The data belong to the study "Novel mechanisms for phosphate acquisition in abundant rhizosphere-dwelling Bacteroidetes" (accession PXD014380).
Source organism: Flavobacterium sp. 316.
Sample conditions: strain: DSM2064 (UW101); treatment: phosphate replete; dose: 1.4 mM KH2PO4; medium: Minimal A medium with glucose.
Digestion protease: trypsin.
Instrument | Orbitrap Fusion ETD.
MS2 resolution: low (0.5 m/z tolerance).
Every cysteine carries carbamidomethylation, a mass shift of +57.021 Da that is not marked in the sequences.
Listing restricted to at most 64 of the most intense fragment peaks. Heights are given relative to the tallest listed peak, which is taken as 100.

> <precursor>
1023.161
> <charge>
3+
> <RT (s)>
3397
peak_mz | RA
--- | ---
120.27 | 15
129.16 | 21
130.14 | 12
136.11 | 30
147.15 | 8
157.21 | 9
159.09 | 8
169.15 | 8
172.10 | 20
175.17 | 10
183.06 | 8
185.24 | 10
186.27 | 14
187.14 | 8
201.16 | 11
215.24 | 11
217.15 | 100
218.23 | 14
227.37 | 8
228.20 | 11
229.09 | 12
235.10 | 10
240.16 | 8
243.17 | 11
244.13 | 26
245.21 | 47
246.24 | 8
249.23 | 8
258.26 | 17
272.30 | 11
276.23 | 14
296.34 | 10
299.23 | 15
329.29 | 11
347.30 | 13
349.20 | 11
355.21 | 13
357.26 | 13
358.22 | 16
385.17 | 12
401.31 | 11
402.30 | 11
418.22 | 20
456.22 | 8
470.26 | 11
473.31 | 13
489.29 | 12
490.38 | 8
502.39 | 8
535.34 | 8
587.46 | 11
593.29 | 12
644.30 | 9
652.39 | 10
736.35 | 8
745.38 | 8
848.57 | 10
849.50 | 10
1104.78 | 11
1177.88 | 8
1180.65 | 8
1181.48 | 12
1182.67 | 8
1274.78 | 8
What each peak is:
ion	m/z
y1-H2O	129.16
imm. Y	136.11
y1	147.15
imm. W	159.09
a2	217.15
b2	245.21
y2	276.23
y3	347.30
b3	358.22
y4	418.22
y5	489.29
b5	502.39
y6	652.39
y19 2+	1177.88
y21-H2O 2+	1274.78
Leading candidate: MLLSGVLEEYYEIDLKDSWMYAAAEK
Reliability: probable
Formula: C140H211N29O44S2
Monoisotopic mass: 3066.4606 Da
Intensity explained: 37%
Residues whose order the peaks leave open: M1-L2, S4-G5, V6-L7, E8-M20